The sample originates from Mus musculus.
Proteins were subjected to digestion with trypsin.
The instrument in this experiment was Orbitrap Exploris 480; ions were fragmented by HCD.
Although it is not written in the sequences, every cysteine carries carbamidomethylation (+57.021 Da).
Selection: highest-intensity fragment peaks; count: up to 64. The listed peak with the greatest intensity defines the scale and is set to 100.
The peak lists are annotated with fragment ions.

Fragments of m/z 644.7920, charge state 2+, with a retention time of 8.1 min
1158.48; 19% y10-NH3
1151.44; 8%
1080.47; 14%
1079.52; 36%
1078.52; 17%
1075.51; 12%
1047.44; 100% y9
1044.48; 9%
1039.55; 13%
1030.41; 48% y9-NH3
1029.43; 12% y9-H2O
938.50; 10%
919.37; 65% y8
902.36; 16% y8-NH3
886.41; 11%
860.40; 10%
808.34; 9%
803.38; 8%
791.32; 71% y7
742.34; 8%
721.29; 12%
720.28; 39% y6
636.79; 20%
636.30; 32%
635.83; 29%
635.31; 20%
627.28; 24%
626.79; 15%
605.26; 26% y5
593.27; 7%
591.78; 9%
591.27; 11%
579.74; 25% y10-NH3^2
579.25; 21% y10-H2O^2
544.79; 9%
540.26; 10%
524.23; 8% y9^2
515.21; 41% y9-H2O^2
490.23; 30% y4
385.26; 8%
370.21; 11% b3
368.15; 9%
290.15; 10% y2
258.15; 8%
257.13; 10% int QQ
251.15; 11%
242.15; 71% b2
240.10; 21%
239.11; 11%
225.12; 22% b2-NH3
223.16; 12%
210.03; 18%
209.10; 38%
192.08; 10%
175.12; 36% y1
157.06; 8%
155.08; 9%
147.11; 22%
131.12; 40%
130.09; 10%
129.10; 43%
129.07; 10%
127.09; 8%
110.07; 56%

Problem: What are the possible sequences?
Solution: LQQQADDAEDR (99%)

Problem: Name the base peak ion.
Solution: The annotation at m/z 1047.44 is y9, which stands for the last 9 residues (QQADDAEDR), charge 1+.

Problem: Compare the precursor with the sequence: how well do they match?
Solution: m/z calculated: 644.7918. Resulting error: +0.3 ppm.

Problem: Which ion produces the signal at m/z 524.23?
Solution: The peak at m/z 524.23 comes from y9^2, that is, the last 9 residues (QQADDAEDR), charge 2+.

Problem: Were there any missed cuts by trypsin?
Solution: There are none.